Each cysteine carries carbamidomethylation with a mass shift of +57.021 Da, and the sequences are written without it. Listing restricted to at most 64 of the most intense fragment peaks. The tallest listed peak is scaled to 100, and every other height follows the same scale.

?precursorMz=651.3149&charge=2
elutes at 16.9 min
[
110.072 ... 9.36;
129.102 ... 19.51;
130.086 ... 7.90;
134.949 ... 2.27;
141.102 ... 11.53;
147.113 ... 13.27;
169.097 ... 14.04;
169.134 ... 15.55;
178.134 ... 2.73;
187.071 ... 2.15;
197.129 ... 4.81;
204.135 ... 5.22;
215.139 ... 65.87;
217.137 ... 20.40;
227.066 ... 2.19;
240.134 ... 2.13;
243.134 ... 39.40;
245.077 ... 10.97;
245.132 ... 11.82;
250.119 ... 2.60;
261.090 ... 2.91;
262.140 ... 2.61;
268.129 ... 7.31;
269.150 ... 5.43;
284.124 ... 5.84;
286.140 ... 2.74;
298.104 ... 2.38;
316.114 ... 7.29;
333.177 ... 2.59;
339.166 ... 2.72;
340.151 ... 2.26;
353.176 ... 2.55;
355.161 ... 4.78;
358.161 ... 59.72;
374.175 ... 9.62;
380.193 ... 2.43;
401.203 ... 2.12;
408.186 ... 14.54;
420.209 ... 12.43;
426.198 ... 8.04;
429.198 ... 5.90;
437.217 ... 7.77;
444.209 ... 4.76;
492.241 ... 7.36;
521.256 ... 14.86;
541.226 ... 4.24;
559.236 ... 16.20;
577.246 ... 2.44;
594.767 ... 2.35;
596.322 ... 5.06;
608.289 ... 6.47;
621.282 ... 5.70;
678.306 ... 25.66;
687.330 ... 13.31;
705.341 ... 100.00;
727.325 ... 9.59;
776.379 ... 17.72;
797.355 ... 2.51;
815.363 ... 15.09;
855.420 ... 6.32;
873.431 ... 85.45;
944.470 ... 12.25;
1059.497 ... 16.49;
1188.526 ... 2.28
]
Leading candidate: IEDAPAPSTSADK
How sure: 99%
PTMs: none | Chemical formula: C54H88N14O23 | Precursor error: +0.4 ppm | Matched intensity: 75% | Species: Mus musculus | Neutral mass: 1300.615 Da | Order not shown by the fragments: none
Ions assigned:
y1-H2O 129.10
y1-NH3 130.09
internal AP-CO 141.10
y1 147.11
internal AP 169.10
internal DA 187.07
a2 215.14
internal ED-H2O 227.07
internal APA 240.13
b2 243.13
internal ED 245.08
y2 262.14
internal PST-H2O 268.13
internal DAP 284.12
internal PST 286.14
internal EDA-H2O 298.10
internal EDA 316.11
y3 333.18
b3-H2O 340.15
y7^2+ 353.18
internal DAPA 355.16
b3 358.16
a4 401.20
y4 420.21
b4 429.20
y9^2+ 437.22
internal PSTSA 444.21
y5 521.26
internal PSTSAD 559.24
y12^2+ 594.77
y6 608.29
y7-H2O 687.33
y7 705.34
y8 776.38
y9-H2O 855.42
y9 873.43
y10 944.47
y11 1059.50

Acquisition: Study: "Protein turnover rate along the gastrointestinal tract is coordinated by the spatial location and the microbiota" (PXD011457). Source species: Mus musculus. The sample: treatment: germ-free. The proteins had been digested by trypsin. The technique used to fragment the peptides was HCD.